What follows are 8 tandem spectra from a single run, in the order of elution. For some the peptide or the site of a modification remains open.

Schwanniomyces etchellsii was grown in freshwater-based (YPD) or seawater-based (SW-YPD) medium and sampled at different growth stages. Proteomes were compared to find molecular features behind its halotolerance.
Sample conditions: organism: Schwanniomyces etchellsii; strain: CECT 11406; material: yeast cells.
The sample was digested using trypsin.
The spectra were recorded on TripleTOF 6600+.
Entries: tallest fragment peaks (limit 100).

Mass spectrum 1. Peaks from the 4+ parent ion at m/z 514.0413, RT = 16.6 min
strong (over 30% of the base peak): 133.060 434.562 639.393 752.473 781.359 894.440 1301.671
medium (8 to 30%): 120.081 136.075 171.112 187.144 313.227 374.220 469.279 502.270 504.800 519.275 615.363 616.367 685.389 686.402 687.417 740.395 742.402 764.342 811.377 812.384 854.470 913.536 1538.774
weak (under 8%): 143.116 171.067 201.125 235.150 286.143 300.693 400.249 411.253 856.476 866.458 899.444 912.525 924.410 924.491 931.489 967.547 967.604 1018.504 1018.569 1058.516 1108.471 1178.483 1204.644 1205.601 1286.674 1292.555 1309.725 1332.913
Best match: LRQAVAIPSVSSDESLRPK, 0.90
Observed mass: 2052.136 Da
Order not shown by the fragments: L1-A4, V5-A6, P8-V10, S12-E14, S15-K19
Matched peaks:
| m/z | ion |
|---|---|
| 235.150 | b4++ |
| 300.693 | y5++ |
| 434.562 | y12+++ |
| 639.393 | b6 |
| 752.473 | b7 |
| 931.489 | y8 |
| 1018.504 | y9 |
| 1301.671 | y12 |

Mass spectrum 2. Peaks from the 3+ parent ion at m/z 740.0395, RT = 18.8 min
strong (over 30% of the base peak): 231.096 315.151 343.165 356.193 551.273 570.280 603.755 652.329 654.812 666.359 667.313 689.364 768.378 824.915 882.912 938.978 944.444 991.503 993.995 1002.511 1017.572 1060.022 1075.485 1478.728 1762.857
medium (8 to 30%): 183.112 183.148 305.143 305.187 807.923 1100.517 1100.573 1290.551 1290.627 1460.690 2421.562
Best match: VDQLNLNLTDEQC(+57.02)KEVTAK, 0.90
Observed mass: 2217.097 Da
Order not shown by the fragments: N7-L8, T9-K19
Matched peaks:
| m/z | ion |
|---|---|
| 343.165 | b3 |
| 356.193 | int. QLN |
| 570.280 | b5 |
| 654.812 | y11++ |
| 666.359 | b6-NH3 |
| 768.378 | y13++ |
| 824.915 | y14++ |
| 993.995 | y17-NH3++ |
| 1002.511 | y17++ |
| 1060.022 | y18++ |
| 1762.857 | y15 |

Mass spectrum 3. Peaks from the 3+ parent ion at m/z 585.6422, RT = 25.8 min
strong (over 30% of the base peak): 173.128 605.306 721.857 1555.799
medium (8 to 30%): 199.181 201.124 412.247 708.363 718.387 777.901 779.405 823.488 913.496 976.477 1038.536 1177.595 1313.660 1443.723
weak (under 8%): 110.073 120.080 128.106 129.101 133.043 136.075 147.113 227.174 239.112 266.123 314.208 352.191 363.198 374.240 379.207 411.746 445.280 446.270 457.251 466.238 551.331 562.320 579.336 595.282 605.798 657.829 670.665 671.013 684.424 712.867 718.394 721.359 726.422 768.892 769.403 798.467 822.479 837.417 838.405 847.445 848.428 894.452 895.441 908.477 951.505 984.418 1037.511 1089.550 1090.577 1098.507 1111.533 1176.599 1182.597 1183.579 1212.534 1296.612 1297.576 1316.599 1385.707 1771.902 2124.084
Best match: RVGGFSDKEISDVFAK, 0.90
Observed mass: 1753.905 Da
Order not shown by the fragments: R1-G3, F5-K8, D12-A15
Matched peaks:
| m/z | ion |
|---|---|
| 120.080 | b2-NH3++ |
| 129.101 | y1-H2O |
| 147.113 | y1 |
| 201.124 | y2-NH3 |
| 712.867 | y13-H2O++ |
| 721.857 | y13++ |
| 847.445 | b8 |
| 908.477 | y8 |
| 976.477 | b9 |
| 1089.550 | b10 |
| 1176.599 | b11 |
| 1385.707 | y12 |

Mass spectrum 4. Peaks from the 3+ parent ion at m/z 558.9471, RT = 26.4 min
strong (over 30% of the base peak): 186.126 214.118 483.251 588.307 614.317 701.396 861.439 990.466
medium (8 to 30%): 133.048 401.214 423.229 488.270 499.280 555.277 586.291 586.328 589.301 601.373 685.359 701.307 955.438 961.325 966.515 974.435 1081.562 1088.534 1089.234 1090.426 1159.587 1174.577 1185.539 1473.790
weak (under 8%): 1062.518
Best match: NVTWIAEC(+57.02)IAQNQK, 0.90
Observed mass: 1673.819 Da
Order not shown by the fragments: N1-V2, T3-W4, I5-A6, A10-K14
Matched peaks:
| m/z | ion |
|---|---|
| 186.126 | a2 |
| 214.118 | b2 |
| 401.214 | int. TWI |
| 588.307 | y5 |
| 685.359 | b6 |
| 701.396 | y6 |
| 861.439 | y7 |
| 974.435 | b8 |
| 990.466 | y8 |
| 1174.577 | y10 |

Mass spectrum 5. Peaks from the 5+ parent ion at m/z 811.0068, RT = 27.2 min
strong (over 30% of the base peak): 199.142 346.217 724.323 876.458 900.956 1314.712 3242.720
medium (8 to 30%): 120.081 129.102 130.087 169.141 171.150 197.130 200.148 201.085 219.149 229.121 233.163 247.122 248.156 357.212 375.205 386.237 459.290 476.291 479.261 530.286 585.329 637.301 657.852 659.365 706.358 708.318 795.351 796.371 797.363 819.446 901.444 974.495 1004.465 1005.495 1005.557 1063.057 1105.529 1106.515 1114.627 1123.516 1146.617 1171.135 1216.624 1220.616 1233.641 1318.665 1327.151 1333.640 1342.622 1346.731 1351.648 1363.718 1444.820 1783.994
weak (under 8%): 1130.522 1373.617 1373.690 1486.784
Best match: VVFIPDYNVSKAEVITPASDLSNHISTAGTEASGTSNMK, 0.60
Observed mass: 4049.998 Da
Matched peaks:
| m/z | ion |
|---|---|
| 120.081 | Imm-F |
| 129.102 | y1-H2O |
| 130.087 | y1-NH3 |
| 171.150 | a2 |
| 199.142 | b2 |
| 346.217 | b3 |
| 386.237 | int. VSKA |
| 459.290 | b4 |
| 637.301 | y6 |
| 724.323 | y7 |
| 795.351 | y8 |
| 796.371 | y16++ |
| 1220.616 | b36+++ |

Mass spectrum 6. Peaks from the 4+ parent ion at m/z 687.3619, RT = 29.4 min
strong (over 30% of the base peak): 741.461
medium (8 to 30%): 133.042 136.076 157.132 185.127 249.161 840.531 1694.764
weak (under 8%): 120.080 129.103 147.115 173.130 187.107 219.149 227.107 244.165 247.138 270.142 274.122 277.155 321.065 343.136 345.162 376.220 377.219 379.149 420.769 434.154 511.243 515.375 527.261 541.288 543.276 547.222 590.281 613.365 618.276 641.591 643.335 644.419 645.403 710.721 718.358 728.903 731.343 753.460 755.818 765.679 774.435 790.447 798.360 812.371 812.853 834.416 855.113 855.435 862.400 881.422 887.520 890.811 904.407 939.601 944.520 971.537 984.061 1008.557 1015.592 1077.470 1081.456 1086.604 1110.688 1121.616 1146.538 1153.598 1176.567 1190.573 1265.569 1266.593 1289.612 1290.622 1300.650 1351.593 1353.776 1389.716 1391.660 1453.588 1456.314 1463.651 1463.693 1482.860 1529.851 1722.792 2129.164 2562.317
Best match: ALC(+57.02)C(+57.02)ILENYQKEDGLVVPEVLRK, 0.99
Observed mass: 2745.418 Da
Order not shown by the fragments: A1-L2, E7-Q10, E12-G14, V20-R22
Matched peaks:
| m/z | ion |
|---|---|
| 129.103 | y1-H2O |
| 133.042 | Imm-C(cam) |
| 136.076 | Imm-Y |
| 147.115 | y1 |
| 157.132 | a2 |
| 185.127 | b2 |
| 274.122 | int. LC(+57.02) |
| 345.162 | b3 |
| 420.769 | y7++ |
| 434.154 | int. LC(+57.02)C(+57.02) |
| 515.375 | y4 |
| 590.281 | a5 |
| 618.276 | b5 |
| 644.419 | y5 |
| 731.343 | b6 |
| 741.461 | y6 |
| 840.531 | y7 |
| 904.407 | b15++ |
| 939.601 | y8 |
| 1008.557 | y17++ |
| 1121.616 | y19++ |
| 1265.569 | b10 |
| 1300.650 | b22++ |
| 1353.776 | y12 |
| 1694.764 | b14 |
| 2129.164 | y18 |
| 2562.317 | y21 |

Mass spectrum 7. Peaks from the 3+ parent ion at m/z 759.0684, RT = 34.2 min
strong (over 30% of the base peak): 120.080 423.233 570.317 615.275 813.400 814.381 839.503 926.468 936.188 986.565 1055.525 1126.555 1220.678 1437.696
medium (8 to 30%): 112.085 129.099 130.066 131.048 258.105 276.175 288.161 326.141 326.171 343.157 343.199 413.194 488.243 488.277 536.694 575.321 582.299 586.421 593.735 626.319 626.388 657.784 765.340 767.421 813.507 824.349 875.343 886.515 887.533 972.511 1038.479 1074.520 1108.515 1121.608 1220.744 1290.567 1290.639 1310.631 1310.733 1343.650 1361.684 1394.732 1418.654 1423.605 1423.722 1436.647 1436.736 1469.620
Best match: RKLVADGVFYAELNEFFTR, 0.90
Observed mass: 2274.183 Da
Order not shown by the fragments: R1-V8, N14-F16, F17-R19
Matched peaks:
| m/z | ion |
|---|---|
| 112.085 | Imm-R-NH3 |
| 120.080 | Imm-F |
| 343.157 | int. VADG |
| 423.233 | y3 |
| 575.321 | b10++ |
| 813.400 | y6 |
| 839.503 | b8 |
| 926.468 | y7 |
| 986.565 | b9 |
| 1038.479 | y8-NH3 |
| 1055.525 | y8 |
| 1126.555 | y9 |
| 1220.678 | b11 |
| 1418.654 | y11-H2O |

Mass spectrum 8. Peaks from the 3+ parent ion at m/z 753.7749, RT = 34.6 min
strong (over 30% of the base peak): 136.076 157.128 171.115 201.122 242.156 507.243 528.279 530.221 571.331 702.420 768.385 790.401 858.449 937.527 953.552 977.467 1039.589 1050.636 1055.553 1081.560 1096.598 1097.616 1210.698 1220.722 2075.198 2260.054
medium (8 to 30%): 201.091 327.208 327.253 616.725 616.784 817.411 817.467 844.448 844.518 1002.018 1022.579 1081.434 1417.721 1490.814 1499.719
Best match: ALGIETRPVILGPVSYLYLGK, 0.60
Observed mass: 2258.303 Da
Matched peaks:
| m/z | ion |
|---|---|
| 136.076 | Imm-Y |
| 702.420 | y13-H2O++ |
| 1039.589 | y9 |
| 1050.636 | b10 |
| 1096.598 | y10 |
| 1220.722 | b12 |
| 2075.198 | y19 |